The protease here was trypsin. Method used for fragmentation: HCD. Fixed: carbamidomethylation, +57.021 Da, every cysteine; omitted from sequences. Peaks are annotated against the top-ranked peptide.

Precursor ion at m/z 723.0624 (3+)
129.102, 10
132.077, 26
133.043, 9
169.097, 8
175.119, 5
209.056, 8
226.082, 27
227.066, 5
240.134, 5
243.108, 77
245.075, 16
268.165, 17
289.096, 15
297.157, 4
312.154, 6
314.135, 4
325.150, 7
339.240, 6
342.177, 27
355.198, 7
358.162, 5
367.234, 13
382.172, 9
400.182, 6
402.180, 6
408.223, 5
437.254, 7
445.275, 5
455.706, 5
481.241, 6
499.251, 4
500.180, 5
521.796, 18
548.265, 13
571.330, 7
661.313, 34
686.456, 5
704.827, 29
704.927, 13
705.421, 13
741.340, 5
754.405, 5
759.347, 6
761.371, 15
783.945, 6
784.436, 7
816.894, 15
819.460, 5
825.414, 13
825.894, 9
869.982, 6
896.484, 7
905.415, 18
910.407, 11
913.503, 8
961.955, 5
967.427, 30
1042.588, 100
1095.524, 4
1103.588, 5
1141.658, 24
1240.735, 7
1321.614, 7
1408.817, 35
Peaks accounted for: 445.275 = y5; 686.456 = y7 +KI; 1042.588 = y11; 521.796 = y11 2+; 1141.658 = y12 +V; 571.330 = y12 2+; 1240.735 = y13 +V; 1408.817 = y15 +PA; 783.945 = y17 2+ +SA; 819.460 = y18 2+ +A; 869.982 = y19 2+ +T; 913.503 = y20 2+ +S; 243.108 = b2 +NQ; 342.177 = b3 +V; 129.102 = y1-H2O; 226.082 = b2-NH3; 325.150 = b3-NH3; 169.097 = internal AP; 240.134 = internal APA; 268.165 = internal PAV; 367.234 = internal PAVV
Putative peptide: NQVSTASAPAVVPSGDKIGVAAK
Conf.: 99%
Mods: none; Calculated monoisotopic mass: 2166.1644 Da; Explained intensity: 49%; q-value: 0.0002; Observed mass: 2166.165 Da